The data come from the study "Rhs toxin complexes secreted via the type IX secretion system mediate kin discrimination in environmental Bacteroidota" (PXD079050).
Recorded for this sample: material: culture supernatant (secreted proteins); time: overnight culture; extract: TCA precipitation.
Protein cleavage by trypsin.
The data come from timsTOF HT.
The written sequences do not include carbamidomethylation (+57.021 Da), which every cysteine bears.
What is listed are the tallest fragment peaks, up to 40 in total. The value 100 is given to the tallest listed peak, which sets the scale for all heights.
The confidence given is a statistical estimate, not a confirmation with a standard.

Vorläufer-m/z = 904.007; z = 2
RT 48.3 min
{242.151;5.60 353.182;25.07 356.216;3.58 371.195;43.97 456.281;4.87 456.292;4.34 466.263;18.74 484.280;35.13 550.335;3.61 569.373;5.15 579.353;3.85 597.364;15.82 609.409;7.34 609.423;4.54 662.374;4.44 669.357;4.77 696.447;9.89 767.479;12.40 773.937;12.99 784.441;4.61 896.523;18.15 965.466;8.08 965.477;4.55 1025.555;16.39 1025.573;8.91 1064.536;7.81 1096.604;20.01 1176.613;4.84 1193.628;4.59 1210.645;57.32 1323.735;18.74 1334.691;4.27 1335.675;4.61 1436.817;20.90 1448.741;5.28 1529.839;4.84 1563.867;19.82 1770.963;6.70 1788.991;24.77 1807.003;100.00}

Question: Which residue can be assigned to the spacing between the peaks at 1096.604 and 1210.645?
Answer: A difference of 114.041 is observed; it matches asparagine (N), residue mass 114.043.

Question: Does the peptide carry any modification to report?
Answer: No modifications to list.

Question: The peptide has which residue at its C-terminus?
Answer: Lysine [K].

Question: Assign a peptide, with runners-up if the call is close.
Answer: ELQLINAEEASHLIVK
Confidence in the match: almost certain, 99%

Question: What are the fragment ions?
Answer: [(609.409, "y5"), (696.447, "y6"), (767.479, "y7"), (896.523, "y8"), (1025.555, "y9"), (1096.604, "y10"), (1210.645, "y11"), (1323.735, "y12"), (662.374, "y12++"), (1436.817, "y13"), (371.195, "b3"), (484.280, "b4"), (597.364, "b5"), (1335.675, "b12"), (1448.741, "b13"), (1193.628, "y11-NH3"), (773.937, "y14-H2O++"), (353.182, "b3-H2O"), (466.263, "b4-H2O"), (579.353, "b5-H2O"), (456.281, "a4"), (1807.003, "p"), (242.151, "int LQ")]

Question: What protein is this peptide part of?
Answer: Isoleucine--tRNA ligase (ileS, A0A3M7TE46), residues 947 to 962.

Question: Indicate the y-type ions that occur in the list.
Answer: y5, y6, y7, y8, y9, y10, y11, y12 and y13.